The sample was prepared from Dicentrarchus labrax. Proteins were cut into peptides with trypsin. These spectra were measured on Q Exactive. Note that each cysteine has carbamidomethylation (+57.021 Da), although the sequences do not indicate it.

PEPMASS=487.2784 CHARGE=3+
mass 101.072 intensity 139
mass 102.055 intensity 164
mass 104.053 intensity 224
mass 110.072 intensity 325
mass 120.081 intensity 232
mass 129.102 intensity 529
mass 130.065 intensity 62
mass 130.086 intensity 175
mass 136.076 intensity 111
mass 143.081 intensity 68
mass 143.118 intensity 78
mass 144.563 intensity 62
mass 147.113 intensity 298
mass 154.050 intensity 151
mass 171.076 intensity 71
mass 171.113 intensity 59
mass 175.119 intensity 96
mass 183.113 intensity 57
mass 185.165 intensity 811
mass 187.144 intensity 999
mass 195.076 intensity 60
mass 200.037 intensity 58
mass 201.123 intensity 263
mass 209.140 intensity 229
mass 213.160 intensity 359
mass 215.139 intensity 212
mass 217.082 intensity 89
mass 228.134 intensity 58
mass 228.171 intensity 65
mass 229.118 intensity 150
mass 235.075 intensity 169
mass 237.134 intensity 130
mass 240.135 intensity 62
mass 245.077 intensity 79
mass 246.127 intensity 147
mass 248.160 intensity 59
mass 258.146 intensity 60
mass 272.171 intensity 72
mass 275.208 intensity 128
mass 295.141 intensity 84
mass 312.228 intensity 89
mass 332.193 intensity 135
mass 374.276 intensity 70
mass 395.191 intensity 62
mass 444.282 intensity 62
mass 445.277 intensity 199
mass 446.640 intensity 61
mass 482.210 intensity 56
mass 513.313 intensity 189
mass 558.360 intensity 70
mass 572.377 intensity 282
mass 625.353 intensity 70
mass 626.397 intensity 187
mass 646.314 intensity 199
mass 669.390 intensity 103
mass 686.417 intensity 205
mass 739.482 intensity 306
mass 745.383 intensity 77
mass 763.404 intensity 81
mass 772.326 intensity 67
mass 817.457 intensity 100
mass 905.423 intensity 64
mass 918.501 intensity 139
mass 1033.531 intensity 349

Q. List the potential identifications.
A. VLTIDTMNPTVKK, 0.99

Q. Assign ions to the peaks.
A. 104.053 immonium M; 129.102 y1-H2O+; 130.086 y1-NH3+; 147.113 y1+; 185.165 a2+; 213.160 b2+; 275.208 y2+; 374.276 y3+; 572.377 y5+; 625.353 b6-H2O+; 669.390 y6-NH3+; 686.417 y6+; 817.457 y7+; 918.501 y8+; 1033.531 y9+

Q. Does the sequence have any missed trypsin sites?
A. Cleavage did not occur after K12; the total is 1.

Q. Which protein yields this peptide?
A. alanine transaminase (gpt, A0A8C4HGV0), residues 98 to 110; number of other genes with the same peptide: 1.

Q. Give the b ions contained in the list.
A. b2.

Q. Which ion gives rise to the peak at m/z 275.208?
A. The ion y2+ gives the peak at m/z 275.208; it corresponds to the last 2 residues (KK), charge 1+.